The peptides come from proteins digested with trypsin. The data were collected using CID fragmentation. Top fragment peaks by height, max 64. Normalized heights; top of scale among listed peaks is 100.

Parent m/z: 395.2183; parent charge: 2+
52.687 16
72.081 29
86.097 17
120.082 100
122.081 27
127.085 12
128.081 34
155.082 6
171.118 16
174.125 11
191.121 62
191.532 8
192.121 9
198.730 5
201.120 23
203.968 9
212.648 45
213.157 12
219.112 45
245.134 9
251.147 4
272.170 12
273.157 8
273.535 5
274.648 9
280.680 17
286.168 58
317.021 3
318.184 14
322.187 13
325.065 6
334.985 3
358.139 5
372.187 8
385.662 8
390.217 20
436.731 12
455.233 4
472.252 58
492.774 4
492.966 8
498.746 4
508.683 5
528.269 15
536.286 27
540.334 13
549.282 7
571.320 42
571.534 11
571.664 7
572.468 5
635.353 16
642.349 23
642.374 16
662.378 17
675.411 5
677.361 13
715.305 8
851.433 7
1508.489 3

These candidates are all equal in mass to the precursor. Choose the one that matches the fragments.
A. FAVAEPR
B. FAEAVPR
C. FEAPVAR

Candidate A. b and y ions that find a matching peak: 7 for A, 5 for B and 1 for C.

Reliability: very likely, 90%
Ions assigned: 72.08 = imm. V | 120.08 = imm. F | 191.12 = a2 | 219.11 = b2 | 272.17 = y2 | 286.17 = y5++ | 318.18 = b3 | 455.23 = y4-NH3 | 472.25 = y4 | 571.32 = y5 | 642.35 = y6